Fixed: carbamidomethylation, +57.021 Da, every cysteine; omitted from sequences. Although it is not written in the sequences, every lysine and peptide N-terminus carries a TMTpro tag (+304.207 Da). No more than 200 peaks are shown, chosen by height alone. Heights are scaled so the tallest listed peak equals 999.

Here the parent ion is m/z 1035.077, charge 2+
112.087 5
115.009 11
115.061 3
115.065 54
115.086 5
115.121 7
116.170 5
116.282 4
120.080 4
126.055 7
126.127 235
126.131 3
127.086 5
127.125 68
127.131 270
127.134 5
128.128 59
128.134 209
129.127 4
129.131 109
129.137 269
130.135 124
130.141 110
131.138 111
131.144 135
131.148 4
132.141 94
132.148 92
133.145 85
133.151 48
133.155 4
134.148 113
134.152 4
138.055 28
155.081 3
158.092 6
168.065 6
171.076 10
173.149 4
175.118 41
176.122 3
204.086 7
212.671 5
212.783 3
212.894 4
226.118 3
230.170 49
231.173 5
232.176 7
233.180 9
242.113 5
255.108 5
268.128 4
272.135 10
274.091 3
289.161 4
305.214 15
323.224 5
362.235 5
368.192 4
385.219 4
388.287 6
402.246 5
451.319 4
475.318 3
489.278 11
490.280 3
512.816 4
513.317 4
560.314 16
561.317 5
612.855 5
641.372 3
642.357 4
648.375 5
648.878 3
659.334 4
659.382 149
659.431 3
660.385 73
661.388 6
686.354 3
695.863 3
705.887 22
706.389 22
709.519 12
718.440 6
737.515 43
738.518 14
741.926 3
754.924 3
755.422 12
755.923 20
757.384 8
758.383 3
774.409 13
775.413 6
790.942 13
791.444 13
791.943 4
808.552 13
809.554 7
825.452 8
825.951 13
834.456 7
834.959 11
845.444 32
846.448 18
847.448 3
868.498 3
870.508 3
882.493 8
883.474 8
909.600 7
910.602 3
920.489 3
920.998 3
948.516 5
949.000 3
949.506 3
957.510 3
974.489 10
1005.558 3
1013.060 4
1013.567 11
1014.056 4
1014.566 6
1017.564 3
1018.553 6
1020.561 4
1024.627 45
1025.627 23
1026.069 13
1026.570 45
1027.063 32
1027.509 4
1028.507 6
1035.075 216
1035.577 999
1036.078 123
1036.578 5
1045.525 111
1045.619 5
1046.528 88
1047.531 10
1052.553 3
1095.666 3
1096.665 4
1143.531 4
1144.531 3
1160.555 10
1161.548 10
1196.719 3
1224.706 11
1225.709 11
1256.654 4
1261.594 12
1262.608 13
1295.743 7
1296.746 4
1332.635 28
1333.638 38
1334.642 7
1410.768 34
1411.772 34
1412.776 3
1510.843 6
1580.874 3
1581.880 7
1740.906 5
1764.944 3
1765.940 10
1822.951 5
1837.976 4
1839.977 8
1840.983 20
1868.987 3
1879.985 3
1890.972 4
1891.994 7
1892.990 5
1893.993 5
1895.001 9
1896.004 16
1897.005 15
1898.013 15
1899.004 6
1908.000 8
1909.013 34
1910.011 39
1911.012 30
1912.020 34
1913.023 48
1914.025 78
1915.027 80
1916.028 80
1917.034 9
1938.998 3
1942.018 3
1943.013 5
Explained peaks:
175.12	y1
289.16	y2
402.25	y3
489.28	y4
560.31	y5
659.38	y6
774.41	y7
845.44	y8
974.49	y9
1045.53	y10
1160.56	y11
1261.59	y12
1332.64	y13
737.52	b1
808.55	b2
909.60	b3
1024.63	b4
1095.67	b5
1224.71	b6
1295.74	b7
648.38	b7^2+
1410.77	b8
705.89	b8^2+
755.42	b9^2+
1580.87	b10
790.94	b10^2+
834.46	b11^2+
158.09	y1-NH3
272.14	y2-NH3
385.22	y3-NH3
641.37	y6-H2O
642.36	y6-NH3
757.38	y7-NH3
1027.51	y10-H2O
1028.51	y10-NH3
1143.53	y11-NH3
825.45	b11-H2O^2+
825.95	b11-NH3^2+
882.49	b12-NH3^2+
709.52	a1
1196.72	a6
1026.07	precursor-H2O^2+
1026.57	precursor-NH3^2+
1035.08	precursor^2+
112.09	Imm-R-NH3
305.21	intact tag
126.13	reporter ion
126.13	reporter ion
127.13	reporter ion
127.13	reporter ion
127.13	reporter ion
128.13	reporter ion
128.13	reporter ion
129.13	reporter ion
129.13	reporter ion
129.14	reporter ion
130.14	reporter ion
130.14	reporter ion
131.14	reporter ion
131.14	reporter ion
131.15	reporter ion
132.14	reporter ion
132.15	reporter ion
133.15	reporter ion
133.15	reporter ion
133.16	reporter ion
134.15	reporter ion
134.15	reporter ion
176.12	y1 M+1
490.28	y4 M+1
561.32	y5 M+1
648.88	b7^2+ M+1
660.39	y6 M+1
661.39	y6 M+2
706.39	b8^2+ M+1
738.52	b1 M+1
755.92	b9^2+ M+1
758.38	y7-NH3 M+1
775.41	y7 M+1
791.44	b10^2+ M+1
791.94	b10^2+ M+2
809.55	b2 M+1
834.96	b11^2+ M+1
846.45	y8 M+1
847.45	y8 M+2
910.60	b3 M+1
1025.63	b4 M+1
1027.06	precursor-NH3^2+ M+1
1046.53	y10 M+1
1047.53	y10 M+2
1096.67	b5 M+1
1144.53	y11-NH3 M+1
1161.55	y11 M+1
1225.71	b6 M+1
1262.61	y12 M+1
1296.75	b7 M+1
1333.64	y13 M+1
1334.64	y13 M+2
1411.77	b8 M+1
1412.78	b8 M+2
What it could be:
1. KATDAEADVASLNR 99%
Molecular formula: C75[13C]14H151N21[15N]4O30 | Explained intensity: 63% | Bonds covered: 13 of 13 | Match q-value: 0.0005 | Measured neutral mass: 2068.139 Da

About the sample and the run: In terms of species, the sample is from Homo sapiens. Protein digestion was performed with trypsin. Data were collected with HCD fragmentation on Orbitrap Exploris 480.